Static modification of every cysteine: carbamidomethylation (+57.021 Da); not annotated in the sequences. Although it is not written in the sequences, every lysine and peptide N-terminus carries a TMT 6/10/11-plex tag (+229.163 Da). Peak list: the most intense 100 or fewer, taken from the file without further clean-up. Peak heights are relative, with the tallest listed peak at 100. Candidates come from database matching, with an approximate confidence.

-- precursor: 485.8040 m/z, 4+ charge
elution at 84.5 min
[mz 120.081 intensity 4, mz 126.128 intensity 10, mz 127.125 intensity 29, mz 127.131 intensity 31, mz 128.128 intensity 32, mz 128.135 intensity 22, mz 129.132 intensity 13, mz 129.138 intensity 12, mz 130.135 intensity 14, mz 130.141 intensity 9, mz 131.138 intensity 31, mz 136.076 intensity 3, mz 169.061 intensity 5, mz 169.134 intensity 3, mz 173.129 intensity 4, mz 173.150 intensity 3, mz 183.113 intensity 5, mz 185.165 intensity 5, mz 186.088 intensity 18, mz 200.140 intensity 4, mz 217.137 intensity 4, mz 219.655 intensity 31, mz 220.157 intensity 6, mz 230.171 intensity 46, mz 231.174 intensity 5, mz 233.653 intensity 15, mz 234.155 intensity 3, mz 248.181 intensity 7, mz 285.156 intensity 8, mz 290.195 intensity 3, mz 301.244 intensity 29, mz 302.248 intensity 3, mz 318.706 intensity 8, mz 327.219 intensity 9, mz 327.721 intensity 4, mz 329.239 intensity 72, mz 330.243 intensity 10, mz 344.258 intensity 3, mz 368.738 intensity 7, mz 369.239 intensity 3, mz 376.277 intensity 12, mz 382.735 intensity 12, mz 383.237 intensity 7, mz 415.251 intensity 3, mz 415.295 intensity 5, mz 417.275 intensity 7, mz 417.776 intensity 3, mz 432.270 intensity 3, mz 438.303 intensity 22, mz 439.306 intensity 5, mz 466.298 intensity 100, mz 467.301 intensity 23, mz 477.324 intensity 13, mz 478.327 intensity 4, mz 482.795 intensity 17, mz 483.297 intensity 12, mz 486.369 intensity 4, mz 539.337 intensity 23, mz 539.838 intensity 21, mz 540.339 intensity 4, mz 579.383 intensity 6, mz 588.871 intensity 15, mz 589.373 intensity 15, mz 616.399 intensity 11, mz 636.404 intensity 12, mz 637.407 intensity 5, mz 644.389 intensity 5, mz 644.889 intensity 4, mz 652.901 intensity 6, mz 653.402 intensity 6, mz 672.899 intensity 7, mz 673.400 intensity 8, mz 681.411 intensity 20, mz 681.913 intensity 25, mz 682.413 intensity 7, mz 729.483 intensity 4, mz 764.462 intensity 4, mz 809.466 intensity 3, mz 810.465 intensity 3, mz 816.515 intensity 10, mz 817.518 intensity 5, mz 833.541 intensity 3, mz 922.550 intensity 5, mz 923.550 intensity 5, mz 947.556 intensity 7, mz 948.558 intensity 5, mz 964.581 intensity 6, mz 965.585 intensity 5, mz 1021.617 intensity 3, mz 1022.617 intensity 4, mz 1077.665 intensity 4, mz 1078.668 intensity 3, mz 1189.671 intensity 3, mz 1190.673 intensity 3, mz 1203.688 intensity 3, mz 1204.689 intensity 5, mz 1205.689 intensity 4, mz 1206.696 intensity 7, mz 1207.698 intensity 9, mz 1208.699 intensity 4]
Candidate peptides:
* VHIGQVIMSIRTK	0.99
Monoisotopic mass: 1939.1807 Da
Precursor error: +3.2 ppm
Backbone bonds with an ion: 10 of 12
Neutral mass: 1939.187 Da
Annotation: 126.128: reporter ion | 127.125: reporter ion | 127.131: reporter ion | 128.128: reporter ion | 128.135: reporter ion | 129.132: reporter ion | 129.138: reporter ion | 130.135: reporter ion | 130.141: reporter ion | 131.138: reporter ion | 186.088: internal GQ | 230.171: cleaved tag | 231.174: cleaved tag iso1 | 233.653: b2 2+ | 234.155: b2 2+ iso1 | 285.156: internal GQV | 290.195: b3 2+ | 301.244: a1 | 302.248: a1 iso1 | 318.706: b4 2+ | 329.239: b1 | 330.243: b1 iso1 | 376.277: y1 | 382.735: b5 2+ | 383.237: b5 2+ iso1 | 417.275: y5 2+ | 417.776: y5 2+ iso1 | 432.270: b6 2+ | 438.303: a2 | 439.306: a2 iso1 | 466.298: b2 | 467.301: b2 iso1 | 477.324: y2 | 478.327: y2 iso1 | 482.795: y6 2+ | 483.297: y6 2+ iso1 | 539.337: y7 2+ | 539.838: y7 2+ iso1 | 540.339: y7 2+ iso2 | 579.383: b3 | 588.871: y8 2+ | 589.373: y8 2+ iso1 | 616.399: y3-NH3 | 636.404: b4 | 637.407: b4 iso1 | 644.389: y9-NH3 2+ | 644.889: y9-NH3 2+ iso1 | 652.901: y9 2+ | 653.402: y9 2+ iso1 | 672.899: y10-NH3 2+ | 673.400: y10-NH3 2+ iso1 | 681.411: y10 2+ | 681.913: y10 2+ iso1 | 682.413: y10 2+ iso2 | 729.483: y4-NH3 | 764.462: b5 | 816.515: y5-NH3 | 817.518: y5-NH3 iso1 | 833.541: y5 | 947.556: y6-NH3 | 948.558: y6-NH3 iso1 | 964.581: y6 | 965.585: y6 iso1 | 1077.665: y7 | 1078.668: y7 iso1

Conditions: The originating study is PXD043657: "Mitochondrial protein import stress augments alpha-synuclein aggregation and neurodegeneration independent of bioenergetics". Species: Mus musculus. Conditions of this sample: material: spinal cord, Triton X-100 insoluble fraction; extract: 0.5% Triton X-100 insoluble fraction. The enzyme used for digestion was trypsin. The instrument was Orbitrap Fusion Lumos.